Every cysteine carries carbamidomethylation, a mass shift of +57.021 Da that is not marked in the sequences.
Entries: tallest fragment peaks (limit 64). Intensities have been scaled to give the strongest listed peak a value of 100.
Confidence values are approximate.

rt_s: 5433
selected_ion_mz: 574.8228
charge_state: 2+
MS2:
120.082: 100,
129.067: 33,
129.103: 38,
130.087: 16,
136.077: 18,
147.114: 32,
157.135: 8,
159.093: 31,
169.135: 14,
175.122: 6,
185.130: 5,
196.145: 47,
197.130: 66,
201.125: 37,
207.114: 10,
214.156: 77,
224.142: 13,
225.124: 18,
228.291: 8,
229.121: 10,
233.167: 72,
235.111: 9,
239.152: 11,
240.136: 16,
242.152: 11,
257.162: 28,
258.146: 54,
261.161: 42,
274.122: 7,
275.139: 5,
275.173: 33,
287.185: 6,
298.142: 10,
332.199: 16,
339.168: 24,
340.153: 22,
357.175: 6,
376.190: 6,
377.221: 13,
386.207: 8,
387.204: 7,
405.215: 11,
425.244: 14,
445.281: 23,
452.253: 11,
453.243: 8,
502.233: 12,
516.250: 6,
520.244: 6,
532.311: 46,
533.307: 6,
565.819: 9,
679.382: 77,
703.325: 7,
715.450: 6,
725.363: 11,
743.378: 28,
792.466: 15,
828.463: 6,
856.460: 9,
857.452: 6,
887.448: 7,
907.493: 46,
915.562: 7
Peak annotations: imm(F) = 120.082, y1-H2O = 129.103, y1-NH3 = 130.087, y1 = 147.114, internal ID-CO = 201.125, internal FS-CO = 207.114, a2 = 214.156, b2-H2O = 224.142, b2-NH3 = 225.124, internal ID = 229.121, internal IF-CO = 233.167, internal FS = 235.111, b2 = 242.152, y2-H2O = 257.162, y2-NH3 = 258.146, internal IF = 261.161, y2 = 275.173, b3-H2O = 339.168, b3-NH3 = 340.153, b3 = 357.175, internal DIF = 376.190, internal SGIQ = 386.207, internal IFSG = 405.215, y4 = 445.281, b4-H2O = 452.253, y5 = 532.311, precursor-H2O++ = 565.819, y6 = 679.382, b7-H2O = 743.378, y7 = 792.466, b8-H2O = 856.460, b8-NH3 = 857.452, y8 = 907.493
Top candidate: QIDIFSGIQK (high, 99%)
Chemical formula: C52H85N13O16
Error: +6.4 ppm
Intensity explained: 69%
Bonds covered: 7 of 9
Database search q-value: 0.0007
Observed mass: 1147.631 Da
Order not shown by the fragments: Q1-I2, G7-I8

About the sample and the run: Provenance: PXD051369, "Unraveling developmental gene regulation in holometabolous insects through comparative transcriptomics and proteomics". Sample organism: Bombyx mori. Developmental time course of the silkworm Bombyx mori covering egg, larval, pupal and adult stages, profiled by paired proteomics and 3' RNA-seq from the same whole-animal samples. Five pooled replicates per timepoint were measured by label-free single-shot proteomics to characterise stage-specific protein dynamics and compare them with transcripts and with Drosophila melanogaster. Proteolysis was carried out with trypsin. Instrument = Orbitrap Exploris 480; fragmentation = HCD.